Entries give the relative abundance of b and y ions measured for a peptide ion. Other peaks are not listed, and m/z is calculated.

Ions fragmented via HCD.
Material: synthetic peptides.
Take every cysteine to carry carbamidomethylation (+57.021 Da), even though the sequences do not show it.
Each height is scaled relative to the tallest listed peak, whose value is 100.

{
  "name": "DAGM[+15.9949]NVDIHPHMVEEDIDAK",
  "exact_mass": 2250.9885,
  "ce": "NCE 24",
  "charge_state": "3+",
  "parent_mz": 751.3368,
  "mzs": [147.113, 187.071, 218.150, 244.093, 391.128, 446.261, 604.240, 642.300, 710.830, 719.266, 767.372, 824.885, 874.420, 931.441, 960.417, 1004.959, 1033.469, 1283.594],
  "intensities": [13, 26, 48, 35, 13, 17, 17, 61, 22, 13, 26, 100, 35, 100, 13, 17, 48, 13],
  "annotation": ["y1+", "b2+", "y2+", "b3+", "b4+", "y4+", "b6+", "y11++", "y12++", "b7+", "y13++", "y14++", "y15++", "y16++", "b17++", "y17++", "y18++", "y11+"]
}

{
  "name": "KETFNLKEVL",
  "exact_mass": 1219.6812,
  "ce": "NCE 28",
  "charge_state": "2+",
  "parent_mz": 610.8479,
  "mzs": [132.102, 231.170, 258.145, 359.193, 360.213, 431.245, 488.308, 495.766, 506.261, 545.301, 601.392, 620.304, 733.388, 861.483, 963.551, 990.525, 1089.594, 1092.594],
  "intensities": [12, 24, 7, 7, 3, 3, 12, 51, 5, 100, 5, 5, 46, 27, 22, 27, 7, 15],
  "annotation": ["y1+", "y2+", "b2+", "b3+", "y3+", "b7++", "y4+", "b8++", "b4+", "b9++", "y5+", "b5+", "b6+", "b7+", "y8+", "b8+", "b9+", "y9+"]
}

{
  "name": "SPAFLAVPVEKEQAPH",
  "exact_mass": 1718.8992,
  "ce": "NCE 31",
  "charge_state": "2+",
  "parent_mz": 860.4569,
  "mzs": [156.077, 185.092, 253.130, 256.129, 324.167, 403.198, 452.225, 516.282, 517.767, 567.301, 570.327, 581.268, 587.319, 602.820, 659.362, 686.387, 709.363, 732.896, 838.405, 937.474, 1034.526, 1133.595, 1204.632, 1317.716, 1396.747, 1464.785, 1467.784, 1535.822],
  "intensities": [10, 8, 31, 27, 5, 26, 4, 22, 8, 2, 5, 6, 47, 1, 3, 22, 7, 2, 4, 2, 100, 17, 20, 9, 2, 2, 6, 1],
  "annotation": ["y1+", "b2+", "y2+", "b3+", "y3+", "b4+", "y4+", "b5+", "y9++", "y10++", "b11++", "y5+", "b6+", "y11++", "y12++", "b7+", "y6+", "y13++", "y7+", "y8+", "y9+", "y10+", "y11+", "y12+", "b13+", "y13+", "b14+", "y14+"]
}

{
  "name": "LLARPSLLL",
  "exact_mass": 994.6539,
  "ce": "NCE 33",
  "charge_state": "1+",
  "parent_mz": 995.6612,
  "mzs": [227.175, 454.314, 542.355, 751.482, 769.493, 864.567, 882.577],
  "intensities": [20, 71, 32, 12, 10, 24, 100],
  "annotation": ["b2+", "b4+", "y5+", "b7+", "y7+", "b8+", "y8+"]
}

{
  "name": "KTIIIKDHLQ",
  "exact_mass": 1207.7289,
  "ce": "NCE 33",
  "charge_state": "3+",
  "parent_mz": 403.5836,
  "mzs": [147.076, 230.150, 260.160, 320.674, 343.234, 377.216, 397.219, 433.758, 456.318, 475.295, 490.300, 512.246, 531.837, 540.824, 569.402, 640.341, 753.425, 866.509],
  "intensities": [100, 7, 23, 5, 15, 6, 16, 16, 15, 11, 6, 21, 3, 11, 2, 38, 22, 19],
  "annotation": ["y1+", "b2+", "y2+", "y5++", "b3+", "y6++", "y3+", "y7++", "b4+", "b8++", "y8++", "y4+", "b9++", "y9++", "b5+", "y5+", "y6+", "y7+"]
}

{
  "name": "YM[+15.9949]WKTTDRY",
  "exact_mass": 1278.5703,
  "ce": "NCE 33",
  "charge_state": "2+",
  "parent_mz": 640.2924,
  "mzs": [182.081, 311.106, 338.182, 392.203, 453.209, 485.243, 497.185, 549.755, 554.257, 558.761, 625.280, 655.305, 783.400, 969.479],
  "intensities": [3, 27, 19, 4, 4, 13, 4, 5, 15, 34, 2, 80, 59, 100],
  "annotation": ["y1+", "b2+", "y2+", "y6++", "y3+", "y7++", "b3+", "b8++", "y4+", "y8++", "b4+", "y5+", "y6+", "y7+"]
}

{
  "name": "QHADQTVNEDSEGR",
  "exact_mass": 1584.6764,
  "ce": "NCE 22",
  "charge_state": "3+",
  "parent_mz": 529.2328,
  "mzs": [232.140, 290.627, 341.151, 346.646, 361.183, 390.685, 403.667, 447.707, 448.215, 452.189, 453.202, 503.725, 512.228, 563.242, 569.742, 580.247, 681.295, 692.285, 780.363, 806.328, 894.406, 905.396],
  "intensities": [5, 2, 15, 2, 4, 14, 29, 7, 18, 1, 6, 7, 10, 32, 3, 7, 42, 21, 19, 100, 3, 3],
  "annotation": ["y2+", "b5++", "b6++", "y6++", "y3+", "b7++", "y7++", "b8++", "y4+", "b4+", "y8++", "y9++", "b9++", "y5+", "b10++", "b5+", "b6+", "y6+", "b7+", "y7+", "b8+", "y8+"]
}

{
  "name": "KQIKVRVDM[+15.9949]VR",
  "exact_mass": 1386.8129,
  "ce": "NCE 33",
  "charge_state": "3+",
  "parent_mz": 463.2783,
  "mzs": [175.119, 257.161, 274.187, 370.245, 396.213, 421.223, 445.747, 484.306, 509.795, 536.250, 557.824, 566.337, 630.366],
  "intensities": [18, 6, 3, 3, 2, 8, 6, 2, 21, 3, 5, 76, 100],
  "annotation": ["y1+", "b2+", "y2+", "b3+", "y6++", "y3+", "y7++", "b8++", "y8++", "y4+", "b9++", "y9++", "y10++"]
}

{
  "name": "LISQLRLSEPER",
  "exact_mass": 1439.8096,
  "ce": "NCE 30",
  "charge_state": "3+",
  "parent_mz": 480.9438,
  "mzs": [175.119, 227.175, 401.214, 500.283, 564.312, 607.828, 617.289, 664.370],
  "intensities": [4, 4, 5, 2, 3, 100, 1, 19],
  "annotation": ["y1+", "b2+", "y3+", "y8++", "y9++", "y10++", "y5+", "y11++"]
}

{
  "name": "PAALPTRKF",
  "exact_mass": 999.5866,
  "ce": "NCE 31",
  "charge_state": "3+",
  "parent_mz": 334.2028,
  "mzs": [166.086, 169.097, 240.134, 276.169, 294.181, 324.695, 353.218, 354.214, 381.237, 450.282, 551.330, 648.383, 761.467, 832.504],
  "intensities": [5, 23, 33, 1, 3, 25, 4, 1, 2, 8, 26, 100, 8, 3],
  "annotation": ["y1+", "b2+", "b3+", "y4++", "y2+", "y5++", "b4+", "b7++", "y6++", "y3+", "y4+", "y5+", "y6+", "y7+"]
}